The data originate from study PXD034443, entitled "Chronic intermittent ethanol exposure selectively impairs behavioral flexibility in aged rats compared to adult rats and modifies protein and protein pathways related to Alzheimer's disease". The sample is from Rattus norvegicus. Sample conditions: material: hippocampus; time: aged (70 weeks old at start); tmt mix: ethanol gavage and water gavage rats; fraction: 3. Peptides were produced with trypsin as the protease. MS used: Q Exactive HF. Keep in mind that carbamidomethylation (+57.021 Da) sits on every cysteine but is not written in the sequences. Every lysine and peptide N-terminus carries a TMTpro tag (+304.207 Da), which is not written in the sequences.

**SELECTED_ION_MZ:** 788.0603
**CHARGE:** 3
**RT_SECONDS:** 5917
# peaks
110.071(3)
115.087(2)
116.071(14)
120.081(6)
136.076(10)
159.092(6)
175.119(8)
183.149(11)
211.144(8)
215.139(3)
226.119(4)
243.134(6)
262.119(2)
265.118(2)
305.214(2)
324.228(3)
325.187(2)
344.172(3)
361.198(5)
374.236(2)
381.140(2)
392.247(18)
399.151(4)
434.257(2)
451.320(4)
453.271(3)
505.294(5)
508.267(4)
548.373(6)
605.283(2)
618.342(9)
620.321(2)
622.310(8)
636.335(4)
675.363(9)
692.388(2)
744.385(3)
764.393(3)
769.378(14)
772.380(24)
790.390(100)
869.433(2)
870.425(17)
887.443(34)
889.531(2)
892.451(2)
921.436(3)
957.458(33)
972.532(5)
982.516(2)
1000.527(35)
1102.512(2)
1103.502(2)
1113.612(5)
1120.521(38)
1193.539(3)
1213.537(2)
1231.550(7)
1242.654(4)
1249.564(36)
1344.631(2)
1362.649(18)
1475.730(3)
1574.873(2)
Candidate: SPEGDPLLEYSTFNFWR
Posterior probability: 0.99
Modifications: only the fixed ones
Chemical formula: C104[13C]7H157N23[15N]2O32
Calculated monoisotopic mass: 2361.1602 Da
Mass error: -0.5 ppm
Explained intensity: 88%
Cleavages seen: 15 of 16
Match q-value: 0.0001
Species: Rattus norvegicus
Measured neutral mass: 2361.159 Da
Residues whose order the peaks leave open: P2-E3
Fragment annotation: 120.081 is Imm-F, 136.076 is Imm-Y, 159.092 is Imm-W, 175.119 is y1, 183.149 is internal-PL-CO, 211.144 is internal-PL, 215.139 is internal-LE-CO, 243.134 is internal-LE, 262.119 is internal-FN, 305.214 is intact tag, 324.228 is internal-PLL, 344.172 is y2-NH3, 361.198 is y2, 392.247 is b1, 399.151 is internal-PEGD, 453.271 is internal-PLLE, 508.267 is y3, 605.283 is y4-NH3, 618.342 is b3, 622.310 is y4, 675.363 is b4, 769.378 is y5, 772.380 is b5-H2O, 790.390 is b5, 869.433 is b6-H2O, 870.425 is y6, 887.443 is b6, 957.458 is y7, 972.532 is a7, 982.516 is b7-H2O, 1000.527 is b7, 1102.512 is y8-H2O, 1103.502 is y8-NH3, 1113.612 is b8, 1120.521 is y8, 1231.550 is y9-H2O, 1242.654 is b9, 1249.564 is y9, 1344.631 is y10-H2O, 1362.649 is y10, 1475.730 is y11